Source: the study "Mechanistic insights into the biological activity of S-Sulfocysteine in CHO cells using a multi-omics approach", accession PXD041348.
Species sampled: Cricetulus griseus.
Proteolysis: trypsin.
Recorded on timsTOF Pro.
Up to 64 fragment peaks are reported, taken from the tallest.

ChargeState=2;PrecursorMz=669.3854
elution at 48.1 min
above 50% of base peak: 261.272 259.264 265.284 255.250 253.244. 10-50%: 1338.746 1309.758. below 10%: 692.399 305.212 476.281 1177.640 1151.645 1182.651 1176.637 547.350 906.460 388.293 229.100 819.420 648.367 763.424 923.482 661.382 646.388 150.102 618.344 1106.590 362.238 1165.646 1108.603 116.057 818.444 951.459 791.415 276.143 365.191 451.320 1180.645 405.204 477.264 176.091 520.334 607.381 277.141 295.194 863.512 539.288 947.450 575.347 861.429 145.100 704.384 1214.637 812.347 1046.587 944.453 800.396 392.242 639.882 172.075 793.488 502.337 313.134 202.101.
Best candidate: (+304.21)-GNVAGDS(-18.01)K(+304.21)
Confidence: 40%
Observed mass: 1336.756 Da
Assignments:
362.238  b1
451.320  y1
476.281  b2
502.337  y2-H2O
520.334  y2
547.350  a3
575.347  b3
618.344  y3-NH3
646.388  b4
692.399  y4
763.424  y5
818.444  b6